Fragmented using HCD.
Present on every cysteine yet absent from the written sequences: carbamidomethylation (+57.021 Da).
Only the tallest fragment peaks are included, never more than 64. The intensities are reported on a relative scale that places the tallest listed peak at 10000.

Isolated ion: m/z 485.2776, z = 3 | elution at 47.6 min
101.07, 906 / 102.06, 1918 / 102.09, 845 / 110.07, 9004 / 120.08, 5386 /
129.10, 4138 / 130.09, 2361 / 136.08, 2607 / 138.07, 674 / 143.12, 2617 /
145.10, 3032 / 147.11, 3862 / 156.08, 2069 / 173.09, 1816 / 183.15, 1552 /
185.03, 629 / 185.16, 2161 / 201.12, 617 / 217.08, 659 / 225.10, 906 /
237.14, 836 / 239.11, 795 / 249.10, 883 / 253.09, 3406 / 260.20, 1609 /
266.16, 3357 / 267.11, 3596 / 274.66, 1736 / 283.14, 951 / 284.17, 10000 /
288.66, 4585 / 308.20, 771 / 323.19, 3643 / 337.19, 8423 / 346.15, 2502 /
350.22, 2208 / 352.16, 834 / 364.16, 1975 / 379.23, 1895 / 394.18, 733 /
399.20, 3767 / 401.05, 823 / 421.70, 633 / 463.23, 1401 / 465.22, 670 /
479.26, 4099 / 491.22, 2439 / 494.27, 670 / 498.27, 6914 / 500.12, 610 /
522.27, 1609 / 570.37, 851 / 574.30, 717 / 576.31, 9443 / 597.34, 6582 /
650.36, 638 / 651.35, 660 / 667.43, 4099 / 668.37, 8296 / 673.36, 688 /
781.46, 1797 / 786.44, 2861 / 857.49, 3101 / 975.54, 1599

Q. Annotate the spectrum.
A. [(147.11, "y1 +K"), (284.17, "y2 +H"), (399.20, "y3 +D"), (498.27, "y4 +V"), (597.34, "y5 +V"), (668.37, "y6 +A"), (781.46, "y7 +L"), (350.22, "b3 +LVH"), (479.26, "b4 +E"), (576.31, "b5 +P"), (288.66, "b5^2"), (673.36, "b6 +P"), (337.19, "b6^2"), (786.44, "b7 +L"), (857.49, "b8 +A"), (129.10, "y1-H2O"), (130.09, "y1-NH3"), (266.16, "y2-H2O"), (650.36, "y6-H2O"), (651.35, "y6-NH3"), (185.16, "a2"), (225.10, "int DH-CO"), (237.14, "int VH"), (239.11, "int HE-CO"), (249.10, "int HE-H2O"), (253.09, "int DH"), (267.11, "int HE"), (308.20, "int PPL"), (346.15, "int HEP-H2O"), (352.16, "int VDH"), (364.16, "int HEP"), (379.23, "int PPLA"), (463.23, "int VHEP"), (102.06, "imm(E)"), (110.07, "imm(H)")]

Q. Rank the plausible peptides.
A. LVHEPPLAVVDHK - 99%

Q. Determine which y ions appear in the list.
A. y1, y2, y3, y4, y5, y6 and y7.